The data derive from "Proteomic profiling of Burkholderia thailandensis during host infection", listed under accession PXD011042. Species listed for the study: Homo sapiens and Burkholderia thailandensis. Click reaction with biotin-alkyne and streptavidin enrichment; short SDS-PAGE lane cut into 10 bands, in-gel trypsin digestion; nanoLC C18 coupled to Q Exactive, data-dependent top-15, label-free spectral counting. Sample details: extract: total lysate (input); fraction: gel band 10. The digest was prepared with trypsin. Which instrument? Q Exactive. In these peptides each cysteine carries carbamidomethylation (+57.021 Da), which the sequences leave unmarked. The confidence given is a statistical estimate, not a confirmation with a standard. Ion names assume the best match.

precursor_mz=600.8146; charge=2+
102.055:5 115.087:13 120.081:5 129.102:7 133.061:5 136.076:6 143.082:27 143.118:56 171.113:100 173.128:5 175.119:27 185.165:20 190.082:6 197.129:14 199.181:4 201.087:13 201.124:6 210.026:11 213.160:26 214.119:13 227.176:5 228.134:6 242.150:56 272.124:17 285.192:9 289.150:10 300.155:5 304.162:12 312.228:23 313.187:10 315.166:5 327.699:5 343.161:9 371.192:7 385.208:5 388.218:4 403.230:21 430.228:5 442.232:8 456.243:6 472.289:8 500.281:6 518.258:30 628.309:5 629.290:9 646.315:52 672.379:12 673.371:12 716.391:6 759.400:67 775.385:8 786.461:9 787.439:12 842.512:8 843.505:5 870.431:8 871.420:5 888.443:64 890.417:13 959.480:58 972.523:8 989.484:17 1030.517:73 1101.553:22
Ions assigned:
- 175.119: y1
- 304.162: y2
- 403.230: y3
- 518.258: y4
- 646.315: y5
- 759.400: y6
- 888.443: y7
- 959.480: y8
- 1030.517: y9
- 1101.553: y10
- 171.113: b2
- 242.150: b3
- 313.187: b4
- 442.232: b5
- 628.309: y5-H2O
- 629.290: y5-NH3
- 870.431: y7-H2O
- 871.420: y7-NH3
- 143.118: a2
- 285.192: a4
- 115.087: internal-AA-CO
- 143.082: internal-AA
- 201.087: internal-AE
- 214.119: internal-AAA
- 272.124: internal-AAE
- 343.161: internal-QDV
- 371.192: internal-ELQ
- 385.208: internal-AAEL
- 456.243: internal-LQDV
- 102.055: immonium E
Candidate: VAAAELQDVER [0.99]
Molecular formula: C50H85N15O19 | Precursor error: +0.0 ppm | Share of listed intensity explained: 73% | Measured neutral mass: 1199.615 Da | Order not fixed by the main ion series: none